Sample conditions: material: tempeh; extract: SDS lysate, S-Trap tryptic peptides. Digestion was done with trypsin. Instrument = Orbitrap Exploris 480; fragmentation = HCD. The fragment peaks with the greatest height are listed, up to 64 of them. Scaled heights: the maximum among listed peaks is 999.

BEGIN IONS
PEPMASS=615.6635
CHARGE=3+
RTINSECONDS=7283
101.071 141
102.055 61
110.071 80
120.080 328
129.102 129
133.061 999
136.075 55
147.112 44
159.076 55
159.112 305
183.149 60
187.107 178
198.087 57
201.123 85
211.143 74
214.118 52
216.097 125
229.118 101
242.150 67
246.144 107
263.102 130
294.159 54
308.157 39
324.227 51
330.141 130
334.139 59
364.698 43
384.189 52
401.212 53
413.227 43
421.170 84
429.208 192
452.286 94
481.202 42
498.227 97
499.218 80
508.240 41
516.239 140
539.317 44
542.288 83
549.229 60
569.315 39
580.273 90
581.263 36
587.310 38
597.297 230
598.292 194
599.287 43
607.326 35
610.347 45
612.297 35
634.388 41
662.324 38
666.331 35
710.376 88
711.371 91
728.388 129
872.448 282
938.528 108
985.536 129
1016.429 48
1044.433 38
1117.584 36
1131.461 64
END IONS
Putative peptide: SVSQNVLPLLQSAFDLN
Assignment confidence: probable, 90%
Close rivals: none
Modifications: none
Formula: C82H133N21O27
Error: +0.4 ppm
Explained intensity: 68%
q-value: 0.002
Measured neutral mass: 1843.969 Da
Cleavage: one end was not made by the enzyme
Order not shown by the fragments: S1-V2, S3-N5, V6-L7, P8-L9, L10-A13, F14-D15
Marked peaks: 133.06 y1 | 246.14 y2 | 508.24 y4 | 1117.58 y10 | 187.11 b2 | 516.24 b5 | 728.39 b7 | 938.53 b9 | 229.12 y2-NH3 | 384.19 b4-H2O | 498.23 b5-H2O | 499.22 b5-NH3 | 597.30 b6-H2O | 710.38 b7-H2O | 711.37 b7-NH3 | 159.11 a2 | 159.08 internal-SA | 183.15 internal-LP-CO | 198.09 internal-SQ-H2O | 211.14 internal-LP | 214.12 internal-NV | 216.10 internal-SQ | 242.15 internal-LQ | 263.10 internal-FD | 324.23 internal-LPL | 330.14 internal-SQN | 334.14 internal-AFD | 421.17 internal-SAFD | 429.21 internal-VSQN | 452.29 internal-PLLQ | 539.32 internal-PLLQS | 101.07 imm(Q) | 120.08 imm(F)